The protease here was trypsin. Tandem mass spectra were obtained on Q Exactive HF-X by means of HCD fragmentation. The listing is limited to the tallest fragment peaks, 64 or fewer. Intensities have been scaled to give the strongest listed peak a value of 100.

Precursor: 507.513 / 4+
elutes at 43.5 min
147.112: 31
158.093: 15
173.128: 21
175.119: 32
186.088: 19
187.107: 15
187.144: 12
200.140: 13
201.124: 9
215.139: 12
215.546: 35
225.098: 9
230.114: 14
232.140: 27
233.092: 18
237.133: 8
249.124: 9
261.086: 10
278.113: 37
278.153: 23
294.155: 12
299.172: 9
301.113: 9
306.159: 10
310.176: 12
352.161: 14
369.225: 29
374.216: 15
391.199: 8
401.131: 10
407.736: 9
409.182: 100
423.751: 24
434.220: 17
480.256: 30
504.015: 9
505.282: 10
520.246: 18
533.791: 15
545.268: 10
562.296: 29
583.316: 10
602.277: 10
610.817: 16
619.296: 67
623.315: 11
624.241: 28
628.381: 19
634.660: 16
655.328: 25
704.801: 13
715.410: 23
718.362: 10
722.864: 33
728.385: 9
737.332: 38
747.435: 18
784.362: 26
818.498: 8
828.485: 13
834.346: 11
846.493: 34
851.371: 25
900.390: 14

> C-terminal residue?
Arginine [R].

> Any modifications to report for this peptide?
Modifications to report: none.

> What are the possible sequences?
SHVRPAVVYGGADVGQQMR
P(correct): 0.99

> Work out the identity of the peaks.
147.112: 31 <unknown>
158.093: 15 <y_1-NH3+>
173.128: 21 <unknown>
175.119: 32 <y_1+>
186.088: 19 <internal GGA>
187.107: 15 <unknown>
187.144: 12 <unknown>
200.140: 13 <unknown>
201.124: 9 <unknown>
215.139: 12 <unknown>
215.546: 35 <unknown>
225.098: 9 <b_2+>
230.114: 14 <unknown>
232.140: 27 <unknown>
233.092: 18 <unknown>
237.133: 8 <unknown>
249.124: 9 <unknown>
261.086: 10 <unknown>
278.113: 37 <internal YGG>
278.153: 23 <unknown>
294.155: 12 <unknown>
299.172: 9 <unknown>
301.113: 9 <internal GGAD>
306.159: 10 <y_2+>
310.176: 12 <unknown>
352.161: 14 <unknown>
369.225: 29 <unknown>
374.216: 15 <b_7++>
391.199: 8 <unknown>
401.131: 10 <unknown>
407.736: 9 <unknown>
409.182: 100 <unknown>
423.751: 24 <b_8++>
434.220: 17 <y_3+>
480.256: 30 <unknown>
504.015: 9 <unknown>
505.282: 10 <b_9++>
520.246: 18 <unknown>
533.791: 15 <b_10++>
545.268: 10 <unknown>
562.296: 29 <b_11++>
583.316: 10 <unknown>
602.277: 10 <y_5-NH3+>
610.817: 16 <unknown>
619.296: 67 <y_5+>
623.315: 11 <unknown>
624.241: 28 <unknown>
628.381: 19 <unknown>
634.660: 16 <unknown>
655.328: 25 <b_13++>
704.801: 13 <unknown>
715.410: 23 <unknown>
718.362: 10 <y_6+>
722.864: 33 <unknown>
728.385: 9 <unknown>
737.332: 38 <unknown>
747.435: 18 <unknown>
784.362: 26 <unknown>
818.498: 8 <a_8+>
828.485: 13 <b_8-H2O+>
834.346: 11 <unknown>
846.493: 34 <b_8+>
851.371: 25 <unknown>
900.390: 14 <unknown>

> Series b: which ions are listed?
b2, b7, b8, b9, b10, b11 and b13.